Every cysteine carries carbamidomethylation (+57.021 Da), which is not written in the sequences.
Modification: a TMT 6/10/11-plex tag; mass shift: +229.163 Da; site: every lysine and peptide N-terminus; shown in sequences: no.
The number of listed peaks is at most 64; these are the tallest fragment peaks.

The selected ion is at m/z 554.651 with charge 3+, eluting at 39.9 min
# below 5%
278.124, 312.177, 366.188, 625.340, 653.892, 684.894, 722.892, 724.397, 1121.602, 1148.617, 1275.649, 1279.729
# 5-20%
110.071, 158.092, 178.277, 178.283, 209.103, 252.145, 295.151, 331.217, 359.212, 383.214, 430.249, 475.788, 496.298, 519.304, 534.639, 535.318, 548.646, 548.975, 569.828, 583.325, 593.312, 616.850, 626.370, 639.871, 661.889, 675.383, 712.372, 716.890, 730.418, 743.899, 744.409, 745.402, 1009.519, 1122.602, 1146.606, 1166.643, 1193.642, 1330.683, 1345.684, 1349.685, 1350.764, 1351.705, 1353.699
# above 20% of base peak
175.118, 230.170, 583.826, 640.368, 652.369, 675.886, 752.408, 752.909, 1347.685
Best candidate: EAYKSEIAHR, firm, 99%
Matched intensity: 53%; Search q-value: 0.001; Measured neutral mass: 1660.931 Da; Residues the ladder does not order: none
Peak labels:
- imm H, 110.071
- y1-NH3, 158.092
- y1, 175.118
- AH internal, 209.103
- whole tag, 230.170
- y2-NH3, 295.151
- y2, 312.177
- a1, 331.217
- b1, 359.212
- y3-NH3, 366.188
- y3, 383.214
- b2, 430.249
- b4++, 475.788
- y4, 496.298
- b5++, 519.304
- y7++, 535.318
- precursor-H2O+++, 548.646
- precursor-NH3+++, 548.975
- b6++, 583.826
- b3, 593.312
- y8++, 616.850
- y5, 625.340
- b7++, 640.368
- y9++, 652.369
- b8++, 675.886
- y6, 712.372
- b9++, 744.409
- b6, 1166.643
- b7, 1279.729
- b8, 1350.764

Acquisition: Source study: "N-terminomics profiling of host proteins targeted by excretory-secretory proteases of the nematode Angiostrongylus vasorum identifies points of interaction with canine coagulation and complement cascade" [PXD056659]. Species listed for the study: Canis lupus familiaris and Angiostrongylus vasorum. The digesting enzyme was trypsin. Data were collected with HCD fragmentation on Orbitrap Fusion Lumos.